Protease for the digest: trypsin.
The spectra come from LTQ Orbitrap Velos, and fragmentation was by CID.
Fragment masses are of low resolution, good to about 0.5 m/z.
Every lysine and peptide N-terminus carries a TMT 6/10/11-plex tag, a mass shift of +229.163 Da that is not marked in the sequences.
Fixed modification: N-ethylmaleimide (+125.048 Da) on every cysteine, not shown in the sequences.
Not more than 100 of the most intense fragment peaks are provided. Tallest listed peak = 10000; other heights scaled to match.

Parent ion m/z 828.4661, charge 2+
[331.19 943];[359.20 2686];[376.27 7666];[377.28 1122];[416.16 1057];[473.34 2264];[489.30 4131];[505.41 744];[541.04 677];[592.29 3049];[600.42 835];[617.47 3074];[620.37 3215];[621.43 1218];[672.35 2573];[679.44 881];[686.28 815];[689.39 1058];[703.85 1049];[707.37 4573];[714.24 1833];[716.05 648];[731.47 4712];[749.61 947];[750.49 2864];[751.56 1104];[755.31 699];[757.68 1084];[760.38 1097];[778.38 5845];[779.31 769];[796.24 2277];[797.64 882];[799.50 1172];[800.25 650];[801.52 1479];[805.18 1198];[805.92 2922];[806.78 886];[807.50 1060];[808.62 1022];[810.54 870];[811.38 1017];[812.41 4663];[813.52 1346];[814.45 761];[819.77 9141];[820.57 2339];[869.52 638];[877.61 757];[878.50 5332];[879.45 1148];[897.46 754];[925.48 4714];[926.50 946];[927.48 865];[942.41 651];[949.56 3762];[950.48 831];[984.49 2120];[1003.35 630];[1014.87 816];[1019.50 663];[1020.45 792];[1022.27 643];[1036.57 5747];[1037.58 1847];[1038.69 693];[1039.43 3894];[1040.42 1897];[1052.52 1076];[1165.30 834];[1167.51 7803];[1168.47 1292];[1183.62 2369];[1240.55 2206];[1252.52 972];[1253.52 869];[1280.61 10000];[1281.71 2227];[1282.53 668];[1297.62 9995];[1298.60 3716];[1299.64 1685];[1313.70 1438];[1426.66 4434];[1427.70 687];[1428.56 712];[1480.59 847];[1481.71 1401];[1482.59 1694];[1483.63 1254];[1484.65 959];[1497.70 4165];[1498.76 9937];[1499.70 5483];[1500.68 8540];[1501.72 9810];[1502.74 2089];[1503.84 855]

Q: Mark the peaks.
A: 331.19 [a1], 359.20 [b1], 376.27 [y1], 377.28 [y1 isotope], 416.16 [b2], 473.34 [b3], 489.30 [y2], 592.29 [y8^2+ or a4], 600.42 [y3-NH3], 617.47 [y3], 620.37 [b4], 621.43 [b4 isotope], 689.39 [b5-H2O], 707.37 [b5], 731.47 [y4], 760.38 [b6-H2O], 778.38 [b6], 779.31 [b6 isotope], 819.77 [precursor-H2O^2+], 878.50 [y5], 879.45 [y5 isotope], 897.46 [a7], 925.48 [b7], 926.50 [b7 isotope], 949.56 [y6], 950.48 [y6 isotope], 1019.50 [y7-NH3], 1036.57 [y7], 1037.58 [y7 isotope], 1039.43 [b8], 1040.42 [b8 isotope], 1167.51 [b9], 1168.47 [b9 isotope], 1183.62 [y8], 1240.55 [y9], 1280.61 [b10], 1281.71 [b10 isotope], 1297.62 [y10], 1298.60 [y10 isotope]

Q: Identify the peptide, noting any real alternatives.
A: EGGFSAFNQLK
ID confidence: 99%

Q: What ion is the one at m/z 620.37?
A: m/z 620.37 = b4; the first 4 residues (EGGF), charge 1+.

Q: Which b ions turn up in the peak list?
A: b1, b2, b3, b4, b5, b6, b7, b8, b9 and b10.